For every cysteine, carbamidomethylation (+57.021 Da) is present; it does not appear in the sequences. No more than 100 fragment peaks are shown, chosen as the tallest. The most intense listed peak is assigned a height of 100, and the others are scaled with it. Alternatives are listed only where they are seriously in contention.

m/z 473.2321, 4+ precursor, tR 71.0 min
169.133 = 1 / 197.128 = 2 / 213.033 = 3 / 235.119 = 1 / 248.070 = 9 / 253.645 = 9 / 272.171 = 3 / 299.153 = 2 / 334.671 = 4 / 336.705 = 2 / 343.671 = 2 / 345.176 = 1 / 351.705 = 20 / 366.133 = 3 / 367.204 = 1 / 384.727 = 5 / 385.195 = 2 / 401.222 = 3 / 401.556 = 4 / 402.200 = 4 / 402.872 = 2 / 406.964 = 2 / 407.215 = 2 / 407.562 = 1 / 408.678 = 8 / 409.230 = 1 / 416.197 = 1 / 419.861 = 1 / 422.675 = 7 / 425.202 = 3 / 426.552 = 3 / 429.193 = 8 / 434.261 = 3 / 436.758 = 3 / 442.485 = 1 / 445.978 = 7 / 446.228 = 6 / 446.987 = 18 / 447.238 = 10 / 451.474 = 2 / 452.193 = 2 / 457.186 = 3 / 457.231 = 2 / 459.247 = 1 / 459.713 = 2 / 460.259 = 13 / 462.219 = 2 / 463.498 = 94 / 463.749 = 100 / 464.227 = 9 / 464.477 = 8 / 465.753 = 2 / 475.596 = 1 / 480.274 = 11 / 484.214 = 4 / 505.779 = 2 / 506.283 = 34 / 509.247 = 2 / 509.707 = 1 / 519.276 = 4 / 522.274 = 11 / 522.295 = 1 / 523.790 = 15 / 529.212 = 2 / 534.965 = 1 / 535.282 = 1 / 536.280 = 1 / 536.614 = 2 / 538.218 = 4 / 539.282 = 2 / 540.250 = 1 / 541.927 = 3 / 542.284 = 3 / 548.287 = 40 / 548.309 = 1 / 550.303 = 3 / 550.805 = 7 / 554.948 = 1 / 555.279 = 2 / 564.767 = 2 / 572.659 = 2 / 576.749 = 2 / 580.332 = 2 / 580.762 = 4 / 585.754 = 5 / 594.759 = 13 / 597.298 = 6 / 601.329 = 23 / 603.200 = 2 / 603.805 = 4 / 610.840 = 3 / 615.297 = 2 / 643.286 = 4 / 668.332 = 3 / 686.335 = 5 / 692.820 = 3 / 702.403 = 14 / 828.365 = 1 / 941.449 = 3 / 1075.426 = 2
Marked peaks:
248.070,b2
253.645,y4^2
272.171,y2
345.176,internal LSSG
351.705,y6^2
366.133,b6^2
409.230,y3
422.675,b7^2
436.758,y8^2
451.474,y16^4
457.186,b8-H2O^2
475.596,y13^3
480.274,y9^2
506.283,y4
509.707,b9^2
519.276,y14^3
523.790,y10^2
529.212,b10-H2O^2
538.218,b10^2
540.250,b15^3
548.287,y15^3
580.332,y11^2
585.754,b11-H2O^2
594.759,b11^2
603.200,b5
643.286,b12^2
692.820,b13^2
702.403,y6
1075.426,b10
Assignment: SCSMHQLSSGIPVPHPR 0.99
Chemical formula: C79H128N26O24S2
Matched intensity: 32%
Cleavages seen: 15 of 16
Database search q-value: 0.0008
Source protein: Stromal interaction molecule 2 (Stim2, P83093)
Protein's organism: Mus musculus
Stretches of unproven order: P16-R17

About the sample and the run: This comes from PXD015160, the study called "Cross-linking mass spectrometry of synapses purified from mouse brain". Biological source: Mus musculus. Synaptosomes cross-linked with 1 mM DSSO, urea denaturation, DTT/iodoacetamide, Lys-C and trypsin digestion, C18 desalting, SCX fractionation; C18 reversed-phase LC, Orbitrap Fusion CID-MS2-MS3-ETD-MS2. Sample conditions: material: hippocampal synaptosomes; treatment: DSSO cross-linking. Proteolysis: trypsin. Setup: LTQ Orbitrap, CID.